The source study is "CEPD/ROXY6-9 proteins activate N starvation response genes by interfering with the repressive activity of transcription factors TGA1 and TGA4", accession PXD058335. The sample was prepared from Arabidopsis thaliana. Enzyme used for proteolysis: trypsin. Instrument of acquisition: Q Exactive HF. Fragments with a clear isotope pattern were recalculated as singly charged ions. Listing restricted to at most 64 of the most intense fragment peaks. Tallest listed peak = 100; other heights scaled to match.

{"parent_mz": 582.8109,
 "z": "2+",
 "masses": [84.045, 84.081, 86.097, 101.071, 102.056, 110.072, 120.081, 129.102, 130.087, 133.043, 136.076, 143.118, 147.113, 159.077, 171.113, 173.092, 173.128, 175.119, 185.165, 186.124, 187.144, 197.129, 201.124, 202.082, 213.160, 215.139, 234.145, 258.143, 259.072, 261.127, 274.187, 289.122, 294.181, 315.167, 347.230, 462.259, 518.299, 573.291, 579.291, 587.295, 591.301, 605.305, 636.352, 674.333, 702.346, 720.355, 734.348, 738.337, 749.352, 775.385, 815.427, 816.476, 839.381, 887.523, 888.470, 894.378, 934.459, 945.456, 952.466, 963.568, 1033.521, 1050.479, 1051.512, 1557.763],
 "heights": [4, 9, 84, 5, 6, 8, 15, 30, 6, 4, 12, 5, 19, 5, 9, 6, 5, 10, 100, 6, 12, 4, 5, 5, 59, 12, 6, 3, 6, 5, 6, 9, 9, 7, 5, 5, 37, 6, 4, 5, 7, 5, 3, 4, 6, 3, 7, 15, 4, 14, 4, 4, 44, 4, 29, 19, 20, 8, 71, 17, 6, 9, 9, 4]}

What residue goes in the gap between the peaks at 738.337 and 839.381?
Difference 101.044, in line with threonine (T) (residue mass 101.048).

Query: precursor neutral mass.
1163.607 Da, the result of (m/z minus 1.00728) times 2.

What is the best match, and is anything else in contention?
LVLTM[Oxidation]EDLSK (confident, 99%)

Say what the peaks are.
84.05 -> immonium E-H2O, 84.08 -> immonium K-NH3, 86.10 -> immonium L/I, 102.06 -> immonium E, 129.10 -> y1-H2O, 130.09 -> y1-NH3, 147.11 -> y1, 173.13 -> internal LS-CO, 185.17 -> a2, 187.14 -> internal LT-CO, 197.13 -> internal LT-H2O, 201.12 -> internal LS, 213.16 -> b2, 215.14 -> internal LT, 234.15 -> y2, 347.23 -> y3, 462.26 -> y4, 573.29 -> y5-H2O, 591.30 -> y5, 674.33 -> y6-CH4SO, 738.34 -> y6, 775.39 -> y7-CH4SO, 839.38 -> y7, 888.47 -> y8-CH4SO, 934.46 -> y8-H2O, 952.47 -> y8, 1033.52 -> y9-H2O

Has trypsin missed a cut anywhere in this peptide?
No.

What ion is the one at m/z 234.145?
The peak at m/z 234.145 is assigned to y2, which represents the last 2 residues (SK), charge 1+.